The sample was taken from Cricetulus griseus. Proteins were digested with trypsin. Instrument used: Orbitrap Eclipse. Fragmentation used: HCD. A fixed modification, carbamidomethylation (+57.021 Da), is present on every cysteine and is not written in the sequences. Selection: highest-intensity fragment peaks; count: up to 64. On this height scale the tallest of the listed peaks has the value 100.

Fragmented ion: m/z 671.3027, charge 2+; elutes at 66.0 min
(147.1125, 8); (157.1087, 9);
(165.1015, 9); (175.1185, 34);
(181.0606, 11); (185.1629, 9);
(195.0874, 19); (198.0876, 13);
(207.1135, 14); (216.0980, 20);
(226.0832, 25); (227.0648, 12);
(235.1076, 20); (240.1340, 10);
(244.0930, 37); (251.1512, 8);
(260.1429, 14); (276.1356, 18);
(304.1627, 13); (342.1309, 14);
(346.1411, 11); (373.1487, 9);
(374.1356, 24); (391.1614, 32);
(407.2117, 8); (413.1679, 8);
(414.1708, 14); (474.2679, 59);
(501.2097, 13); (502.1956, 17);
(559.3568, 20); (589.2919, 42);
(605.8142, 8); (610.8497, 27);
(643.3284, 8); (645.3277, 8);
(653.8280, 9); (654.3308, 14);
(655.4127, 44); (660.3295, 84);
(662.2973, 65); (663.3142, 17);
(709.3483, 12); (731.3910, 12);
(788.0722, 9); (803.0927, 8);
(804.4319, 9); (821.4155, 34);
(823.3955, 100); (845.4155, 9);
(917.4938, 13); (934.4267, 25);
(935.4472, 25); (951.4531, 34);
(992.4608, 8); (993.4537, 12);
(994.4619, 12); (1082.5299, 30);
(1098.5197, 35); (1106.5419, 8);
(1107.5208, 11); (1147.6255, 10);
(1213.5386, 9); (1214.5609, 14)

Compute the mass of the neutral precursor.
Take the m/z, subtract 1.00728, multiply what remains by 2, and you get 1340.591 Da.

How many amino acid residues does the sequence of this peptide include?
A total of 11 residues.

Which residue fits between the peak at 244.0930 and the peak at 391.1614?
With a residue mass of 147.0684, phenylalanine (F) matches the gap of 147.0684.

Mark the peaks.
175.1185,y1
304.1627,y2
474.2679,y4
589.2919,y5
660.3295,y6
823.3955,y7
951.4531,y8
1098.5197,y9
1213.5386,y10
244.0930,b2
391.1614,b3
157.1087,y1-18
934.4267,y8-17
226.0832,b2-18
227.0648,b2-17
373.1487,b3-18
374.1356,b3-17
501.2097,b4-18
502.1956,b4-17
216.0980,a2
662.2973,precursor-18^2
207.1135,int(YA-28)
235.1076,int(YA)
276.1356,int(FQ)

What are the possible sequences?
QDFQYADGLER (99%)

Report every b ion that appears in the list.
b2 and b3.

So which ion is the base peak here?
Assignment for m/z 823.3955: y7, i.e. the last 7 residues (YADGLER), charge 1+.

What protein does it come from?
Deoxyhypusine hydroxylase (DOHH, G3HSJ6), residues 349 to 359; number of other genes with the same peptide: 1.

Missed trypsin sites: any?
No.